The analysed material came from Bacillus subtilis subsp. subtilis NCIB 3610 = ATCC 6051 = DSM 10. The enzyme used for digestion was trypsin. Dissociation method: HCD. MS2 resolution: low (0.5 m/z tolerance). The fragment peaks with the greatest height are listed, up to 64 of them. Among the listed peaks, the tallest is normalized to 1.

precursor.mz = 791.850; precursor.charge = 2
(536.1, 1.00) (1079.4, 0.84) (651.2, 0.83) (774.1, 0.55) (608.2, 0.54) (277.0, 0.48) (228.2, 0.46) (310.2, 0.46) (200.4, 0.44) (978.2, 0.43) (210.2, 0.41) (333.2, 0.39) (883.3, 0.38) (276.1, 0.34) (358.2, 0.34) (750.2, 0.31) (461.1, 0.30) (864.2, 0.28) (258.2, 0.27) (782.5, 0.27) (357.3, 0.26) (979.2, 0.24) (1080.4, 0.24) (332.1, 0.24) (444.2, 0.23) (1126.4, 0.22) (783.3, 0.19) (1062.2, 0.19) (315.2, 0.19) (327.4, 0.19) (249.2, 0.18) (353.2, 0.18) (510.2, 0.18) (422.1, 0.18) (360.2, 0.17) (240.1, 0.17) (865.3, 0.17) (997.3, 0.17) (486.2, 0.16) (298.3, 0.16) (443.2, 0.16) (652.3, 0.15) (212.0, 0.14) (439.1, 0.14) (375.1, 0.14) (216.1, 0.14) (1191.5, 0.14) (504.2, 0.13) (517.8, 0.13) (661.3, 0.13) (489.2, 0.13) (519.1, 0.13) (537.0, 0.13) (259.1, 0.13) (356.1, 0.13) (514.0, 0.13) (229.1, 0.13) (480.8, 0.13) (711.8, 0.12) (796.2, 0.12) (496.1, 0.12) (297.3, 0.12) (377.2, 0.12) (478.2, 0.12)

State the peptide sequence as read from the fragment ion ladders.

Precursor m/z 791.850 at 2+ works out to 1581.685 Da neutral mass.

Here is the y series, read from the C-terminus and starting from water plus a proton (19.018):
y? 422.1: +403.1 = a gap (residues unknown)
y? 536.1: +114.0 = N
y? 651.2: +115.1 = D
y? 750.2: +99.0 = V
y? 864.2: +114.0 = N
y? 978.2: +114.0 = N
y? 1079.4: +101.2 = T
End of the y ladder to MH+: 503.3 = a gap (residues unknown)

In the b series, reading runs from the N-terminus and begins at a proton (1.007):
b2 228.2: +227.2 = possibly A + R, or K/Q + V, or L/I + N
b3 375.1: +146.9 = F
b4 504.2: +129.1 = E

That gives (227.2 Da)FETNNVDN(403.1 Da); these steps do not settle the rest.

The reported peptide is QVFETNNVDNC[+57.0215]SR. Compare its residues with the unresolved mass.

The gap of 227.2 is QV, calculated 227.127.
The gap of 403.1 is C[+57.0215]SR, calculated 403.164.
Peptide mass: 1581.684 Da (calculated).

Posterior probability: 99%
What each peak is:
536.1 y4
1079.4 y9
651.2 y5
228.2 b2
978.2 y8
750.2 y6
864.2 y7
979.2 y8 13C
1080.4 y9 13C
422.1 y3
865.3 y7 13C
486.2 b4-H2O
652.3 y5 13C
375.1 b3
504.2 b4
537.0 y4 13C